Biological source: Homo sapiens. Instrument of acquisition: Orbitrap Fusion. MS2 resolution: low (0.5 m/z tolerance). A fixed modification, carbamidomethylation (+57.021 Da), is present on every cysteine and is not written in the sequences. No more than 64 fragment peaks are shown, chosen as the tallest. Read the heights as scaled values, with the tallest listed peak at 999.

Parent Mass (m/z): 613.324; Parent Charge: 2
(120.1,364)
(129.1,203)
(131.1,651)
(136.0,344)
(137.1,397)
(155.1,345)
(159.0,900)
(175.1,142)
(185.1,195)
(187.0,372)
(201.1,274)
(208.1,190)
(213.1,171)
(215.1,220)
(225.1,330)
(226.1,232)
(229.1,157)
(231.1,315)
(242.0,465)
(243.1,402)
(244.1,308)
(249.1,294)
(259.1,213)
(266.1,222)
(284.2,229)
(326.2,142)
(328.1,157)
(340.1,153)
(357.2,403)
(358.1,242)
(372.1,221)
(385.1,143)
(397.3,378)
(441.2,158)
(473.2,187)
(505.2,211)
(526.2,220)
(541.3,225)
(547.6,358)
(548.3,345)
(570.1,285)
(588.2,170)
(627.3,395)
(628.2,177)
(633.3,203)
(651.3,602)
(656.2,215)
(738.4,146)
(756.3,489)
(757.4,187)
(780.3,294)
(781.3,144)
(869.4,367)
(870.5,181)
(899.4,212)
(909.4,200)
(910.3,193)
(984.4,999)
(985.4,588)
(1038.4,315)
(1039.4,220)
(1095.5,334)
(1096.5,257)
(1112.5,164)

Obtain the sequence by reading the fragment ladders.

The precursor has m/z 613.324 and charge 2+, which gives a neutral mass of 1224.633 Da.

y series, read from the C-terminus, beginning at water plus a proton (19.018):
y 155.1: +136.1 = unidentified residues
y 284.2: +129.1 = E
y 397.3: +113.1 = L/I
y 526.2: +128.9 = E
y 627.3: +101.1 = T
y 756.3: +129.0 = E
y 869.4: +113.1 = L/I
y 984.4: +115.0 = D
y 1112.5: +128.1 = K/Q
Delta (MH+ - last y): 113.1 = L/I

b ladder, read from the N-terminal end, beginning with a proton (1.007):
b2 242.0: +241.0 = tentatively K/Q + L/I, order unknown
b3 357.2: +115.2 = D

These steps get as far as L(K/Q)DLETELE<136.1>, leaving the gaps open. I and L are not distinguished.

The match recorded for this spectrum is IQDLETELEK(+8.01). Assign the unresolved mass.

K(+8.01) accounts for the 136.1 gap (calc. 136.109).
Whole peptide: calculated 1224.633 Da, measured 1224.633.

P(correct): 0.99
Peak identities: y8 984.4 | y8 iso1 985.4 | y6 756.3 | b2 242.0 | b3 357.2 | y1-H2O 137.1 | y5 627.3 | y3 397.3 | y7 869.4 | y1 155.1 | b2-NH3 225.1 | y2 284.2 | y2-H2O 266.1 | y4 526.2 | y6 iso1 757.4 | y7 iso1 870.5 | y5 iso1 628.2 | y9 1112.5 | b3-NH3 340.1